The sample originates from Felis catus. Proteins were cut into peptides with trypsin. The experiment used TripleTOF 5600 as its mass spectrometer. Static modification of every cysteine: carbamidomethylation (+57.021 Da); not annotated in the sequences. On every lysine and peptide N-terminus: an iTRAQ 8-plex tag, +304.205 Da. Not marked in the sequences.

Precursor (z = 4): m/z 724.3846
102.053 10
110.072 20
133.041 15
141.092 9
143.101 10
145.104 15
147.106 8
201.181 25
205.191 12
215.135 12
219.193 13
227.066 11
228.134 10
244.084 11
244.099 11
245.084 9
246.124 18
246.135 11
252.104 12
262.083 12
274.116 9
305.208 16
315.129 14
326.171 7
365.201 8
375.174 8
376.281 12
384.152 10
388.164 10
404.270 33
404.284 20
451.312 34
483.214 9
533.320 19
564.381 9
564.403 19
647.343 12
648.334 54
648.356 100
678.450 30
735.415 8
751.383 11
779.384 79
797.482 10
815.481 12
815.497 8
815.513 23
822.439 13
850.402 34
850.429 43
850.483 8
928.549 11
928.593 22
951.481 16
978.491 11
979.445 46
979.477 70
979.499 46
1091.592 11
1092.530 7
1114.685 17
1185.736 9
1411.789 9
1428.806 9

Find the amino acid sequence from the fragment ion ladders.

The precursor appears at m/z 724.3846 with charge 4+; its neutral mass is 2893.509 Da.

y ladder, starting at 19.018 for water plus a proton, read from the C-terminus:
y1 451.312: +432.294 = K(+304.21)
y2 564.403: +113.091 = L/I
y3 678.450: +114.047 = N
y4 815.497: +137.047 = H
y5 928.593: +113.096 = L/I
y? 1114.685: +186.092 = a gap that could be W, or S + V
y? 1185.736: +71.051 = A
y? 1428.806: +243.070 = a gap that could be D + Q, or E + N
Interval from the last y ion to the full peptide (MH+): 1465.71 = an unassigned stretch

b series (read from the N-terminus; start 1.007, a proton):
b1 404.284: +403.277 = V with the terminal +304.21
b2 533.320: +129.036 = E
b3 648.356: +115.036 = D
b4 779.384: +131.028 = M
b5 850.429: +71.045 = A
b6 979.477: +129.048 = E

From b 979.477, y 1428.806 and the neutral mass: 487.24 = an unassigned stretch

Together the steps give VEDMAE(487.24 Da)(243.070 Da)A(186.092 Da)LHNLK, with each open stretch written as its mass. I and L are not distinguished.

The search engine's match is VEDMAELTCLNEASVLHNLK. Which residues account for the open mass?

Gap 487.24 -> LTC(+57.02)L (487.246)
Gap 243.070 -> NE (243.086)
Gap 186.092 -> SV (186.100)
The whole peptide comes to 2893.514 Da, against 2893.509 measured.

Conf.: high
Marked peaks: 110.072 [imm. H], 228.134 [internal LN], 315.129 [internal NEA], 376.281 [a1], 388.164 [internal CLN], 404.284 [b1], 451.312 [y1], 533.320 [b2], 564.403 [y2], 648.356 [b3], 678.450 [y3], 779.384 [b4], 815.497 [y4], 822.439 [a5], 850.429 [b5], 928.593 [y5], 951.481 [a6], 979.477 [b6], 1114.685 [y7], 1185.736 [y8], 1411.789 [y10-NH3], 1428.806 [y10]